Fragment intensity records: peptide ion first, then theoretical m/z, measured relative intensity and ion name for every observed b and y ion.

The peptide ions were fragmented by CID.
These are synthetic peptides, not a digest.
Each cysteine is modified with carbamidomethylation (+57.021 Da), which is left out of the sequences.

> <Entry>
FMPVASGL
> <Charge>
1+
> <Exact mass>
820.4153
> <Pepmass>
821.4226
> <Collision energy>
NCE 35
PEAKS
[279.1162, 1] <b2>
[347.1925, 3] <y4>
[376.1689, 2] <b3>
[446.2609, 2] <y5>
[475.2374, 10] <b4>
[543.3137, 100] <y6>
[546.2745, 17] <b5>
[633.3065, 23] <b6>
[674.3542, 1] <y7>
[690.3279, 39] <b7>
$$$$

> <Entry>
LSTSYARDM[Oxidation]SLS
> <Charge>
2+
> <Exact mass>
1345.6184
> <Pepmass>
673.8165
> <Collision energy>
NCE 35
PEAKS
[398.1869, 2] <y7^2>
[453.2014, 8] <y4>
[521.2371, 2] <b9^2>
[523.2346, 2] <y9^2>
[552.2664, 2] <b5>
[564.7531, 14] <b10^2>
[568.2283, 100] <y5>
[573.7584, 4] <y10^2>
[617.2744, 6] <y11^2>
[621.2952, 18] <b11^2>
[623.3035, 1] <b6>
[724.3294, 3] <y6>
[779.4046, 2] <b7>
[795.3665, 6] <y7>
[894.4316, 1] <b8>
[958.4299, 3] <y8>
[1041.4669, 3] <b9>
[1045.4619, 2] <y9>
[1128.4990, 3] <b10>
[1146.5095, 1] <y10>
$$$$

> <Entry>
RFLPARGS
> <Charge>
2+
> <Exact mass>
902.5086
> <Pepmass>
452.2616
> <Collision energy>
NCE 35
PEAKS
[163.0713, 6] <y2>
[244.1348, 4] <y5^2>
[257.6605, 2] <b4^2>
[300.6768, 1] <y6^2>
[304.1768, 9] <b2>
[319.1725, 3] <y3>
[371.2296, 100] <b6^2>
[374.2110, 4] <y7^2>
[390.2096, 13] <y4>
[399.7403, 60] <b7^2>
[417.2609, 59] <b3>
[487.2623, 33] <y5>
[514.3137, 3] <b4>
[585.3508, 39] <b5>
[600.3464, 32] <y6>
[747.4148, 54] <y7>
[798.4733, 4] <b7>
$$$$

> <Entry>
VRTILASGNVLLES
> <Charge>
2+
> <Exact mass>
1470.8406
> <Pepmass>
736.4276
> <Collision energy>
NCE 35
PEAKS
[235.0925, 5] <y2>
[256.1768, 2] <b2>
[348.1765, 11] <y3>
[357.2245, 3] <b3>
[371.2345, 3] <b7^2>
[399.7452, 1] <b8^2>
[456.7667, 3] <b9^2>
[461.2606, 12] <y4>
[470.3085, 10] <b4>
[506.3009, 7] <b10^2>
[560.3290, 7] <y5>
[562.8430, 30] <b11^2>
[583.3926, 38] <b5>
[619.3850, 59] <b12^2>
[654.4297, 36] <b6>
[674.3719, 47] <y6>
[683.9062, 100] <b13^2>
[686.8934, 5] <y13^2>
[741.4617, 5] <b7>
[798.4832, 4] <b8>
[818.4254, 15] <y8>
[889.4625, 21] <y9>
[912.5261, 13] <b9>
[1002.5466, 9] <y10>
[1011.5945, 59] <b10>
[1124.6786, 70] <b11>
[1216.6783, 3] <y12>
[1237.7627, 63] <b12>
$$$$

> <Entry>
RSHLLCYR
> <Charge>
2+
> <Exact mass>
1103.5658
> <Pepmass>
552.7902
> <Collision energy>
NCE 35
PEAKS
[175.1190, 74] <y1>
[244.1404, 38] <b2>
[247.6453, 11] <b4^2>
[304.1874, 19] <b5^2>
[306.1521, 28] <y4^2>
[338.1823, 45] <y2>
[362.6942, 9] <y5^2>
[381.1993, 36] <b3>
[384.2027, 47] <b6^2>
[431.2236, 26] <y6^2>
[465.7343, 57] <b7^2>
[474.7396, 40] <y7^2>
[494.2834, 72] <b4>
[498.2129, 83] <y3>
[607.3674, 77] <b5>
[611.2970, 49] <y4>
[724.3810, 51] <y5>
[767.3981, 55] <b6>
[861.4399, 66] <y6>
[930.4614, 87] <b7>
[948.4720, 100] <y7>
$$$$

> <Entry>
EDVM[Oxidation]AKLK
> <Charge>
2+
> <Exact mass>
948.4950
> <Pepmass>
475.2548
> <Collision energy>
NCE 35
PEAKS
[147.1128, 16] <y1>
[230.1681, 2] <y4^2>
[245.0768, 14] <b2>
[260.1969, 19] <y2>
[303.6858, 9] <y5^2>
[344.1452, 14] <b3>
[353.2200, 100] <y6^2>
[388.2918, 16] <y3>
[402.2020, 7] <b7^2>
[410.7335, 40] <y7^2>
[459.3289, 40] <y4>
[491.1806, 4] <b4>
[562.2177, 11] <b5>
[606.3643, 30] <y5>
[690.3127, 7] <b6>
[705.4327, 25] <y6>
[803.3968, 28] <b7>
[820.4597, 7] <y7>
$$$$